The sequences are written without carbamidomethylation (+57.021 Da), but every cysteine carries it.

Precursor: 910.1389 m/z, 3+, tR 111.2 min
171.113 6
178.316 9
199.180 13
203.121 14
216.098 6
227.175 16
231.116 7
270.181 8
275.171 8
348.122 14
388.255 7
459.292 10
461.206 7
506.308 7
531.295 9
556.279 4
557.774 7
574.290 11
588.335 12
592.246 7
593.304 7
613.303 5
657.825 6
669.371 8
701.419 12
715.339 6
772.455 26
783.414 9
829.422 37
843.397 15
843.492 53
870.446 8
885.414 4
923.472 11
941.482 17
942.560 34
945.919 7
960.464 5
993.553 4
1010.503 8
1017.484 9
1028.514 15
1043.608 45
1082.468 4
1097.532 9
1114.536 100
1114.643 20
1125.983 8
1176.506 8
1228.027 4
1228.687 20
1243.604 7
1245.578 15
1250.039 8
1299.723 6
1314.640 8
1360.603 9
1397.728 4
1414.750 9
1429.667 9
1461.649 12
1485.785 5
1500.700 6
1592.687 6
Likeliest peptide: AVVVHYNSASSQADANATVAAIEALGAK
Match probability: 0.99
Mods: none
Calculated monoisotopic mass: 2727.3828 Da
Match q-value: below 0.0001
Measured neutral mass: 2727.395 Da
Residues whose order the peaks leave open: A1-V2, V4-H5, S11-Q12, G26-K28
Fragment ions:
171.113 6 b(2)
178.316 9 ?
199.180 13 ?
203.121 14 ?
216.098 6 int SQ
227.175 16 ?
231.116 7 ?
270.181 8 b(3)
275.171 8 y(3)
348.122 14 ?
388.255 7 y(4)
459.292 10 y(5)
461.206 7 ?
506.308 7 b(5)
531.295 9 ?
556.279 4 ?
557.774 7 ?
574.290 11 ?
588.335 12 y(6)
592.246 7 ?
593.304 7 ?
613.303 5 b(12)-H2O(2+)
657.825 6 b(13)(2+)
669.371 8 b(6)
701.419 12 y(7)
715.339 6 b(14)(2+)
772.455 26 y(8)
783.414 9 b(7)
829.422 37 ?
843.397 15 b(17)(2+)
843.492 53 y(9)
870.446 8 b(8)
885.414 4 b(18)-NH3(2+)
923.472 11 b(9)-H2O
941.482 17 b(9)
942.560 34 y(10)
945.919 7 ?
960.464 5 ?
993.553 4 ?
1010.503 8 b(10)-H2O
1017.484 9 ?
1028.514 15 b(10)
1043.608 45 y(11)
1082.468 4 ?
1097.532 9 b(11)-H2O
1114.536 100 ?
1114.643 20 y(12)
1125.983 8 ?
1176.506 8 ?
1228.027 4 ?
1228.687 20 y(13)
1243.604 7 b(12)
1245.578 15 ?
1250.039 8 ?
1299.723 6 y(14)
1314.640 8 b(13)
1360.603 9 ?
1397.728 4 y(15)-NH3
1414.750 9 y(15)
1429.667 9 b(14)
1461.649 12 ?
1485.785 5 y(16)
1500.700 6 b(15)
1592.687 6 ?
Probably mixed in: LIMTDMPGMPNSPMGVK (2+, m/z 909.94): b(2) 227.175, y(5) 531.295, b(5) 574.290, y(8) 829.422, y(9) 960.464, y(10) 1017.484, y(11) 1114.536, y(12) 1245.578, y(13) 1360.603, y(14) 1461.649, y(15) 1592.687

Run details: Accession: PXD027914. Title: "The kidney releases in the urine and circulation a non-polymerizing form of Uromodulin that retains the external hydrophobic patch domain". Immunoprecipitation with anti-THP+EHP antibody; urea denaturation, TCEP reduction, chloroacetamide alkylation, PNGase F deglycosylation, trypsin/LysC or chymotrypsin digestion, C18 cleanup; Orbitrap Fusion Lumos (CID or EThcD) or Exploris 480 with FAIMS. The sample: organism: Homo sapiens; method: Orbitrap Fusion Lumos, trypsin digest, EThcD. Enzymatic digestion was performed using trypsin. Fragmentation by HCD.